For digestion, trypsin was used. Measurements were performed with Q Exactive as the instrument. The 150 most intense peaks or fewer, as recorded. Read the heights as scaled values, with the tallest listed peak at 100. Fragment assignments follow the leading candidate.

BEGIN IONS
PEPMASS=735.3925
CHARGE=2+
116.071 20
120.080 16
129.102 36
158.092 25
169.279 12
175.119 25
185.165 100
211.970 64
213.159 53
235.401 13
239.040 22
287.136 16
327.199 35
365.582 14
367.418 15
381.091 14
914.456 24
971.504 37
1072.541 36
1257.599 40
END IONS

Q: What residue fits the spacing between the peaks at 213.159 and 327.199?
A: The difference is 114.040, which corresponds to asparagine (N), residue mass 114.043.

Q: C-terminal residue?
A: Arginine [R].

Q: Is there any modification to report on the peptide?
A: Yes, the peptide carries deamidation on Q11.

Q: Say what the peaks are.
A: 175.119 y(1) +R, 914.456 y(7), 971.504 y(8) +G, 1072.541 y(9) +T, 1257.599 y(11) +NA, 213.159 b(2) +IV, 327.199 b(3) +N, 158.092 y(1)-17, 185.165 a(2), 287.136 int(NAT)

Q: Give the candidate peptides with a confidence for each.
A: IVNATGPWVDQ[+0.9840]LR (90%)

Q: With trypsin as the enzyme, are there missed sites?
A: Zero missed sites.

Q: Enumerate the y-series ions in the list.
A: y1, y7, y8, y9 and y11.

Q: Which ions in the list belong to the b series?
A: b2 and b3.